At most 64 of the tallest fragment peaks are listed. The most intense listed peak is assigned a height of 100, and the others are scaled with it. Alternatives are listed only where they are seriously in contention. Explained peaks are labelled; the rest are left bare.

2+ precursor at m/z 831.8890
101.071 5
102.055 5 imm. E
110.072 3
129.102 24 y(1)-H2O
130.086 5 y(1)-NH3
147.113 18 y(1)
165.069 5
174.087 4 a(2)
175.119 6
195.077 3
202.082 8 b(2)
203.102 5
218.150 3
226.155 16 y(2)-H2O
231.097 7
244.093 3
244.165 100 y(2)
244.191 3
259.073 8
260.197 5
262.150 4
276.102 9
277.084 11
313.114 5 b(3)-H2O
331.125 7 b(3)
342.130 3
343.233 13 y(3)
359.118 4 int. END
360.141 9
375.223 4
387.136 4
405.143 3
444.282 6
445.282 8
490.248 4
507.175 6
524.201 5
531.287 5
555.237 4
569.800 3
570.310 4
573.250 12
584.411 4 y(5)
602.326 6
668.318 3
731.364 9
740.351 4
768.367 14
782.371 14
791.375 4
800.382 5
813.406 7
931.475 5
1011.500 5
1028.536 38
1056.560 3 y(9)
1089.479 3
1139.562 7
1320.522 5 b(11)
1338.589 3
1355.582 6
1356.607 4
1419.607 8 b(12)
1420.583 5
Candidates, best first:
  NSEM[+15.9949]ENENDKIVPK (good, 95%)
Modifications: oxidation on M4
Theoretical neutral mass: 1661.7567 Da
Error: +4.1 ppm
Explained intensity: 43%
Backbone bonds with an ion: 7 of 13
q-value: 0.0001
Source protein: DCC-interacting protein 13-beta (APPL2, Q8NEU8)
Location: 419-432
Species: Homo sapiens
Measured neutral mass: 1661.763 Da
Further peaks fit a co-eluting peptide: TEEM[+15.9949]QPTVEANQAAK [z=2] - y(2) at 218.150, b(2) at 231.097, b(3) at 360.141, b(4) at 507.175, y(5) at 531.287, y(6) at 602.326, y(7) at 731.364, y(10) at 1028.536

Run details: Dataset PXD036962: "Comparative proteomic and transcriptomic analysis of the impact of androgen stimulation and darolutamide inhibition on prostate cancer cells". In terms of species, the sample is from Homo sapiens. Conditions of this sample: strain: VCaP; material: prostate cancer cell line. For digestion, trypsin was used. The fragmentation method was HCD, and the measurements were made on Q Exactive Plus.